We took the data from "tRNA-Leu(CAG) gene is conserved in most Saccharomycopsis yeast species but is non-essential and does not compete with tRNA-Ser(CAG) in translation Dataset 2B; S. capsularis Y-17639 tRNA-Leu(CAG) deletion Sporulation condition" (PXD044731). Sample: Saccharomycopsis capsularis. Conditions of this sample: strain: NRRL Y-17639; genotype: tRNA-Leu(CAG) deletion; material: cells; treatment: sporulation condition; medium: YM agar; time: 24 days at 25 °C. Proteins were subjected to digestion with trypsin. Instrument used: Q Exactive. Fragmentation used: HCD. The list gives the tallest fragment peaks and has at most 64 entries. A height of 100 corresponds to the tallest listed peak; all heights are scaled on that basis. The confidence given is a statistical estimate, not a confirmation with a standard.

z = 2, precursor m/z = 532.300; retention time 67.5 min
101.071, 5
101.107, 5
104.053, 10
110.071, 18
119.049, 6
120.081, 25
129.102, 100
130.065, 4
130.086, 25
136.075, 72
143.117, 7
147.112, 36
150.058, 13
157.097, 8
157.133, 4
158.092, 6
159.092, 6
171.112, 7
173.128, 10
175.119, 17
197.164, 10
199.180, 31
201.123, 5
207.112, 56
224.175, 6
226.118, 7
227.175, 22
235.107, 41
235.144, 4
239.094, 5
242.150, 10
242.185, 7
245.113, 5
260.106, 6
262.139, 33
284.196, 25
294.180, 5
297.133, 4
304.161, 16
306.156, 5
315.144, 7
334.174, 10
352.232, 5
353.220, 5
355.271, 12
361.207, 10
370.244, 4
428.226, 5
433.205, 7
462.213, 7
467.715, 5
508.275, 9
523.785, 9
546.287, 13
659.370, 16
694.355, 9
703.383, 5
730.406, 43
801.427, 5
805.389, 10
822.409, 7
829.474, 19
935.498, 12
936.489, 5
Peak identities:
101.07,imm(Q)
101.11,a1+
120.08,imm(F)
129.10,y1-H2O+
130.09,y1-NH3+
147.11,y1+
159.09,imm(W)
224.18,b2-H2O+
242.19,b2+
245.11,y2-NH3+
262.14,y2+
352.23,b3-H2O+
353.22,b3-NH3+
361.21,y3+
370.24,b3+
428.23,LQW internal
462.21,QWF internal
508.28,y4+
523.79,prec-NH3++
694.36,y5+
703.38,b5+
805.39,y6-NH3+
822.41,y6+
935.50,y7+
Candidate sequences:
  KLQWFVDK | 99%
PTMs: none; Elemental formula: C52H78N12O12; Calculated mass: 1062.5862 Da; Explained intensity: 38%; Bond coverage: 7 of 7; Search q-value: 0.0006; Measured neutral mass: 1062.585 Da